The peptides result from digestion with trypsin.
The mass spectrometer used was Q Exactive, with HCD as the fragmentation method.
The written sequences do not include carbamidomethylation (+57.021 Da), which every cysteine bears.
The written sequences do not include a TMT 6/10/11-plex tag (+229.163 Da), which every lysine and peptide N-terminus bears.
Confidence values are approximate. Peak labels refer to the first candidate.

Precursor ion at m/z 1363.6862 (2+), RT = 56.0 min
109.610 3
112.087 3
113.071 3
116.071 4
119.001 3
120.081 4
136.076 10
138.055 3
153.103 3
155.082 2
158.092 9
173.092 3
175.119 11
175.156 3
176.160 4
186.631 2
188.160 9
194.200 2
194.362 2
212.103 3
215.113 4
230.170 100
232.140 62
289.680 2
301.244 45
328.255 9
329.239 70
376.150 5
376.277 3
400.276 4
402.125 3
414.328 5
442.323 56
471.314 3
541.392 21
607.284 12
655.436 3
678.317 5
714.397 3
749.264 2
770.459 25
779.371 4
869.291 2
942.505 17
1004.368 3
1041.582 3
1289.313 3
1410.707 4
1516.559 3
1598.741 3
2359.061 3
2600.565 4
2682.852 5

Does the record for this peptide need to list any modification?
None to report.

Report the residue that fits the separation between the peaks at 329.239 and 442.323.
Delta = 113.084; match: leucine or isoleucine (L/I) (residue mass 113.084).

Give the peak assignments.
- y1, 175.119
- y2, 232.140
- y5, 607.284
- y6, 678.317
- y7, 779.371
- b1, 329.239
- b2, 442.323
- b3, 541.392
- b4, 655.436
- b5, 770.459
- b7, 942.505
- b8, 1041.582
- y1-NH3, 158.092
- y2-NH3, 215.113
- a1, 301.244
- a2, 414.328
- int. TA-H2O, 155.082
- int. TA, 173.092
- int. NP, 212.103
- int. PYD, 376.150
- int. NDGD, 402.125
- immonium R-NH3, 112.087
- immonium F, 120.081
- immonium Y, 136.076
- tag ion, 230.170

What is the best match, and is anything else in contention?
VLVNDGDVYNPNTGIFTAPYDGR
ID confidence: confident
Also possible: none in contention